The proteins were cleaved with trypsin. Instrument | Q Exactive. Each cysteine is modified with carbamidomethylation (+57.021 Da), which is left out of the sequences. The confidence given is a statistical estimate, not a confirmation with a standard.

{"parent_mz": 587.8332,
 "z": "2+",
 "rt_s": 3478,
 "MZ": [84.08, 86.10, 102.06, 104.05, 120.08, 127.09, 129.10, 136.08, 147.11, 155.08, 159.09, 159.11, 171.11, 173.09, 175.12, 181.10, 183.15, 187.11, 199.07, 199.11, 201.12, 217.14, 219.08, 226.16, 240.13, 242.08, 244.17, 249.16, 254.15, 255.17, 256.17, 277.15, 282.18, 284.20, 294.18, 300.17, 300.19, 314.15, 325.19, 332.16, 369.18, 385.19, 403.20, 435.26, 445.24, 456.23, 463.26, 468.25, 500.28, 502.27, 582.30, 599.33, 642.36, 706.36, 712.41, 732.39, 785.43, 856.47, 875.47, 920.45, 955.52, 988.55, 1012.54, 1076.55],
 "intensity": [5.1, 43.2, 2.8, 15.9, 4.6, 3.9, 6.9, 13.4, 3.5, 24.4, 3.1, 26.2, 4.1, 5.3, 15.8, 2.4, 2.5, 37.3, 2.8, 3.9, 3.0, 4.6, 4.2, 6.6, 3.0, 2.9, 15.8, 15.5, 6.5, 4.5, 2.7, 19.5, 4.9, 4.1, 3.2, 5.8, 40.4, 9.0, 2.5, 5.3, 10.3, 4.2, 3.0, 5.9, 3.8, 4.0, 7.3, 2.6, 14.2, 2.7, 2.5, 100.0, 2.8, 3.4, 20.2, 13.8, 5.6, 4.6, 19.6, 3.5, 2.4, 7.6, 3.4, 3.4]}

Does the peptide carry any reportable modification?
No reportable modification.

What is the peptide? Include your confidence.
- SVLYIPAANAR (secure)

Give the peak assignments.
{"Imm-L/I": 86.10, "Imm-Y": 136.08, "a2+": 159.11, "y1+": 175.12, "b2+": 187.11, "PAA internal": 240.13, "LY-CO internal": 249.16, "LY internal": 277.15, "b3-H2O+": 282.18, "y6++": 300.17, "b3+": 300.19, "a4+": 435.26, "b4-H2O+": 445.24, "b4+": 463.26, "y5+": 502.27, "y6-NH3+": 582.30, "y6+": 599.33, "y7+": 712.41, "y8+": 875.47, "y9+": 988.55}

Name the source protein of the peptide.
Citryl-CoA lyase (Pden_0563, A1AZI1), residues 7 to 17.

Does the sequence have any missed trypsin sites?
It has none.

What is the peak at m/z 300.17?
m/z 300.17 is y6++: the last 6 residues (PAANAR), charge 2+.

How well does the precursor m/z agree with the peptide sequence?
The calculated m/z equals 587.8326; accordingly, the error equals +1.1 ppm.